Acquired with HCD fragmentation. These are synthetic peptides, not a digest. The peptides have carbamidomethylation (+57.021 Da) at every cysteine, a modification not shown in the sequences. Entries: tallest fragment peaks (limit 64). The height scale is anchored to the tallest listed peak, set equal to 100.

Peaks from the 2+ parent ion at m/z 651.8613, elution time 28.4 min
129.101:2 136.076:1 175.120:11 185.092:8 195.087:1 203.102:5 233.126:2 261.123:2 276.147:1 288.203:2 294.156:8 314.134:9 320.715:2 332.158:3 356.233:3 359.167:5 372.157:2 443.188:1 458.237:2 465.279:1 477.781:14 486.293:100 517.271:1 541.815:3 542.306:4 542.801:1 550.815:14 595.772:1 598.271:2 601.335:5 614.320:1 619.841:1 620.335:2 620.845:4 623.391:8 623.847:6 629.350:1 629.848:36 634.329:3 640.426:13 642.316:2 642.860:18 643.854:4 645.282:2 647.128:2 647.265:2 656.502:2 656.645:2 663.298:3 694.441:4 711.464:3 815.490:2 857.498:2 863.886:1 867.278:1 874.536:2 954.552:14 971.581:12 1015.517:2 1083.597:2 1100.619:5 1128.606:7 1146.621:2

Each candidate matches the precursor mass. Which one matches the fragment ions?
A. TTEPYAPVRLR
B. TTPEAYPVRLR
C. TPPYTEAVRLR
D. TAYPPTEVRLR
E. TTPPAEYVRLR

Candidate A: TTEPYAPVRLR.

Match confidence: 99%
Ions assigned: 175.120 [y1 +R], 288.203 [y2 +L], 640.426 [y5 +PVR], 320.715 [y5^2], 711.464 [y6 +A], 356.233 [y6^2], 874.536 [y7 +Y], 971.581 [y8 +P], 486.293 [y8^2], 1100.619 [y9 +E], 550.815 [y9^2], 601.335 [y10^2 +T], 203.102 [b2 +TT], 663.298 [b6], 1015.517 [b9 +PVR], 1128.606 [b10 +L], 623.391 [y5-NH3], 694.441 [y6-NH3], 857.498 [y7-NH3], 954.552 [y8-NH3], 477.781 [y8-NH3^2], 1083.597 [y9-NH3], 541.815 [y9-H2O^2], 542.306 [y9-NH3^2], 185.092 [b2-H2O], 314.134 [b3-H2O], 645.282 [b6-H2O], 642.860 [precursor-H2O^2], 261.123 [internal PY], 332.158 [internal PYA], 136.076 [immonium Y]